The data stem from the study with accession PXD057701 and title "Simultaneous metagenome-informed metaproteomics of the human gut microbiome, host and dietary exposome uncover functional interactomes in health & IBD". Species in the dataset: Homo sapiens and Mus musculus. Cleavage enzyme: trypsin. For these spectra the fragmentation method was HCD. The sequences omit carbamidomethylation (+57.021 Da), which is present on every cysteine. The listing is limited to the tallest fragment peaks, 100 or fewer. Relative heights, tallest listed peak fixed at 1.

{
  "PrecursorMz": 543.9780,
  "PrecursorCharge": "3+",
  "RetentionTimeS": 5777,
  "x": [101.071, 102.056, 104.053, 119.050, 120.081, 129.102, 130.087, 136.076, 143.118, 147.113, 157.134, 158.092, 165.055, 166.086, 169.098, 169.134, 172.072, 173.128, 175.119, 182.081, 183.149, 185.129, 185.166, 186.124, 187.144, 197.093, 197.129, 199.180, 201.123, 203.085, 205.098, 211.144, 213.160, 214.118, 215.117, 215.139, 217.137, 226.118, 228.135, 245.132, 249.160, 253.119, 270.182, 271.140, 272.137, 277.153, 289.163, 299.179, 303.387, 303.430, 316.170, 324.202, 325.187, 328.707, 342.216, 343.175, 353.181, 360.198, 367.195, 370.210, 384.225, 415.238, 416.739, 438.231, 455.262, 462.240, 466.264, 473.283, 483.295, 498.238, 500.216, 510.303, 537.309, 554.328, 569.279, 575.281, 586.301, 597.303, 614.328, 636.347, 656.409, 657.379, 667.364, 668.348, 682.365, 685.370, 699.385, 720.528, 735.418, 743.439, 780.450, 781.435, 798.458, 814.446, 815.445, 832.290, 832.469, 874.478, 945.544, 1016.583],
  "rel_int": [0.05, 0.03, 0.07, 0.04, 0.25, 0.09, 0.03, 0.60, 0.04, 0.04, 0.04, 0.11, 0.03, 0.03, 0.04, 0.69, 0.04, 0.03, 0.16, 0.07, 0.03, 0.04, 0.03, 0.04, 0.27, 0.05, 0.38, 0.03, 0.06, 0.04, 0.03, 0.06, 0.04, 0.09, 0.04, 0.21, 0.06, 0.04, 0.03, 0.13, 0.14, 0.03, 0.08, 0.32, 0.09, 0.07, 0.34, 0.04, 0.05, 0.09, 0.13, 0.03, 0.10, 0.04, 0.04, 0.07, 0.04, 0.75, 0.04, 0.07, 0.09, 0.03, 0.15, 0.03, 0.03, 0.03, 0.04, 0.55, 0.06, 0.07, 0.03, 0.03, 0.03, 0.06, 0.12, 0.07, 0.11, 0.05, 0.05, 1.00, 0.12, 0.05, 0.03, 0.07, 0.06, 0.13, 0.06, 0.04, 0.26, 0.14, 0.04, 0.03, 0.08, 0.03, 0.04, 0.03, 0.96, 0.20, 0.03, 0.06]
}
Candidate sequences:
1) VNGVLMALPVYLAGGR (very high, 99%)
Modified residues: none
Formula: C74H124N20O19S
Cleavages seen: 13 of 15
Protein's organism: Mus musculus
Neutral mass: 1628.912 Da
Order not shown by the fragments: V1-N2
Annotation:
mz,ion
175.119,y1 +R
289.163,y3 +GG
360.198,y4 +A
473.283,y5 +L
636.347,y6 +Y
735.418,y7 +V
832.469,y8 +P
416.739,y8(2+)
945.544,y9 +L
1016.583,y10 +A
214.118,b2 +VN
271.140,b3 +G
370.210,b4 +V
483.295,b5 +L
614.328,b6 +M
685.370,b7 +A
798.458,b8 +L
158.092,y1-17
215.117,y2-17
272.137,y3-17
343.175,y4-17
815.445,y8-17
197.093,b2-17
353.181,b4-17
466.264,b5-17
597.303,b6-17
667.364,b7-18
668.348,b7-17
780.450,b8-18
781.435,b8-17
186.124,a2
342.216,a4
657.379,a7
157.134,internal AL-28
169.134,internal PV-28
172.072,internal NG
183.149,internal LP-28
185.129,internal AL
185.166,internal VL-28
197.129,internal PV
203.085,internal MA
211.144,internal LP
213.160,internal VL
217.137,internal LM-28
245.132,internal LM
249.160,internal YL-28
270.182,internal GVL
277.153,internal YL
316.170,internal LMA
384.225,internal NGVL
415.238,internal VLMA
104.053,imm(M)
136.076,imm(Y)